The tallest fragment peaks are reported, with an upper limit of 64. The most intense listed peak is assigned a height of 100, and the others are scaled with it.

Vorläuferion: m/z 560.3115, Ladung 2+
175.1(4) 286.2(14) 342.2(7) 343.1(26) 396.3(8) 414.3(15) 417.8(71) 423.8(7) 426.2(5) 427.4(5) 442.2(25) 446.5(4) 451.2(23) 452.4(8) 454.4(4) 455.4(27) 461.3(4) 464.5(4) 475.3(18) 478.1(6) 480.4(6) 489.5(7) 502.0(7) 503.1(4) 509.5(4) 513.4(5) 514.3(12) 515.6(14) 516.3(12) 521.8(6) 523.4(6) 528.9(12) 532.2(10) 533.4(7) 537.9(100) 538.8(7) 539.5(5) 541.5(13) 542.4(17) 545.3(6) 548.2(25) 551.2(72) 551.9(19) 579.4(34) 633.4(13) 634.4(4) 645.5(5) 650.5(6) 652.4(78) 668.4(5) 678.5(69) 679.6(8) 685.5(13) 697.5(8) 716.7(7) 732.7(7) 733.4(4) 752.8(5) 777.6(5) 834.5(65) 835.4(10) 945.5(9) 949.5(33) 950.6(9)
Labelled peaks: 175.1 -> y1 +R, 451.2 -> y3 +FE, 579.4 -> y4 +K, 678.5 -> y5 +V, 777.6 -> y6 +V, 834.5 -> y7 +G, 417.8 -> y7^2+, 949.5 -> y8 +D, 475.3 -> y8^2+, 286.2 -> b2 +(cam)-ID, 343.1 -> b3 +G, 442.2 -> b4 +V, 945.5 -> b8, 523.4 -> b5-18, 652.4 -> b6-17, 414.3 -> a4, 551.2 -> precursor-18^2+, 679.6 -> y5 13C, 835.4 -> y7 13C, 950.6 -> y8 13C
Suggested sequence: (cam)-IDGVVKFER
Probability: 0.85
Competing matches: another sequence or form (prob. 0.15)
Molecular formula: C50H82N14O15 | Precursor error: +0.0 ppm | Share of listed intensity explained: 56% | Bonds covered: 7 of 8 | Taxon: Staphylococcus aureus | Observed mass: 1118.608 Da | Order not fixed by the main ion series: F7-E8

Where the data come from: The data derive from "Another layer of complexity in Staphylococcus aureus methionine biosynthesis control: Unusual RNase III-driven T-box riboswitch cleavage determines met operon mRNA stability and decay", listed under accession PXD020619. The biological material was derived from Staphylococcus aureus subsp. aureus str. Newman. Experimental condition: strain: Newman; material: cells; medium: chemically defined medium without methionine; treatment: methionine addition after methionine deprivation; dose: 10 mM methionine; time: 60 min after methionine addition; method: Orbitrap Elite, label-free. Cleaved with trypsin. Precursors were fragmented using CID. Expect fragment mass errors of up to 0.5 m/z.